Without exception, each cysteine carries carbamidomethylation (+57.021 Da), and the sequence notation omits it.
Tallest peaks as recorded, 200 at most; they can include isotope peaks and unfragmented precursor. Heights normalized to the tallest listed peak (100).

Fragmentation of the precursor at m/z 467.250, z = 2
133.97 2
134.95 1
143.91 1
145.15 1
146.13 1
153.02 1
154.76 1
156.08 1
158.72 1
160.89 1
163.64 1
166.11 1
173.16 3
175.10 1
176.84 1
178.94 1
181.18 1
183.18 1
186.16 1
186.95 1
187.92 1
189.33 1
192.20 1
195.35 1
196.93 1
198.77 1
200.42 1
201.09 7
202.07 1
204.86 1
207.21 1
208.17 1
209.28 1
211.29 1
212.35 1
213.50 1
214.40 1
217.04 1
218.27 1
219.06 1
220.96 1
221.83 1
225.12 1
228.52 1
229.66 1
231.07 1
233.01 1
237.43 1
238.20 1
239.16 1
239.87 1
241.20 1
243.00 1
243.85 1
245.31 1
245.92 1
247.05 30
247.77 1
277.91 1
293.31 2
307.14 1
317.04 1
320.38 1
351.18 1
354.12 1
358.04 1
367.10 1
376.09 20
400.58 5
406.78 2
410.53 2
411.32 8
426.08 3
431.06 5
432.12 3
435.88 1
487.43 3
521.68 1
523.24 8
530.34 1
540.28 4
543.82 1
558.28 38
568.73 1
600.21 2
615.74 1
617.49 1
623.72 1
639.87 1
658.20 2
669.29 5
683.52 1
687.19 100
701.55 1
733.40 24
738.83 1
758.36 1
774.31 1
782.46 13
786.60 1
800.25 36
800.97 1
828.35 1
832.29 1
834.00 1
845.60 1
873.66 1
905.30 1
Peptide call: TVPLFELD 99%
Molecular formula: C44H68N8O14; Share of listed intensity explained: 82%; Bond coverage: 5 of 7; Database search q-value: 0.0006; Protein: Uncharacterized protein YabN (yabN, P37556); Residues: 200-207; Taxon: Bacillus subtilis; Specificity: one end was not made by the enzyme
Fragment matches: 133.97 (y1); 173.16 (a2); 201.09 (b2); 247.05 (y2); 376.09 (y3); 411.32 (b4); 523.24 (y4); 540.28 (b5-H2O); 558.28 (b5); 669.29 (b6-H2O); 687.19 (b6); 733.40 (y6); 782.46 (b7-H2O); 800.25 (b7)

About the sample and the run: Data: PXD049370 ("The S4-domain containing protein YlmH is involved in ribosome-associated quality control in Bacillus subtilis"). Sample origin: Bacillus subtilis subsp. subtilis str. 168. The sample: strain: 168; material: cells; medium: LB; extract: anti-FLAG affinity pull-down, in-gel tryptic digest. Proteolysis: trypsin. Instrument for these spectra: Q Exactive Plus. Low-resolution MS/MS; allow 0.5 m/z on fragment masses.